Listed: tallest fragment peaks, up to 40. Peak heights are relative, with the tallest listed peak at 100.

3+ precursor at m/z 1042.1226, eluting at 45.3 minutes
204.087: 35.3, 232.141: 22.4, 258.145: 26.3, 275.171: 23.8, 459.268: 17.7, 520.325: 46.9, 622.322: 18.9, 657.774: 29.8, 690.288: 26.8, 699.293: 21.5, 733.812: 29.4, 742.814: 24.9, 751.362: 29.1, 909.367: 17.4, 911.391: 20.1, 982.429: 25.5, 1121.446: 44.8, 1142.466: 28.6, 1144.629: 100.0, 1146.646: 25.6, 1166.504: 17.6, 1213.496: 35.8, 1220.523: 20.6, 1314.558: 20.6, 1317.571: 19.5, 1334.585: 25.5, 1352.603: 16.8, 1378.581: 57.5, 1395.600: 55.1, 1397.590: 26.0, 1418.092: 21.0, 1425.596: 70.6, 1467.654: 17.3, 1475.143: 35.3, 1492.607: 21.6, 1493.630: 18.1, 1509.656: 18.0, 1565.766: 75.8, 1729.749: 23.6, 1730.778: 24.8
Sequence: LEEHLEC(cam)AC(cam)ATTSLNPDYREEDTDVR(cit) (weak)
Fragment assignments: {"y2-NH3+": 258.145, "y2+": 275.171, "b5+": 622.322, "b11++": 657.774, "b12-H2O++": 699.293, "b13-H2O++": 742.814, "b6+": 751.362, "b7+": 911.391, "b8+": 982.429, "b9+": 1142.466, "y9-NH3+": 1166.504, "b10+": 1213.496, "b11+": 1314.558, "b22++": 1317.571, "y11-NH3+": 1378.581, "y11+": 1395.600, "b12-H2O+": 1397.590, "b24++": 1425.596, "b25++": 1475.143, "y12-NH3+": 1492.607, "y12+": 1509.656, "b15+": 1729.749}

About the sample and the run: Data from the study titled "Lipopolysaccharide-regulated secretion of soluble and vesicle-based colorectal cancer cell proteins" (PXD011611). In terms of species, the sample is from Homo sapiens. Experimental condition: health: colorectal cancer. Protein digestion was performed with trypsin. The instrument in this experiment was Q Exactive; ions were fragmented by HCD.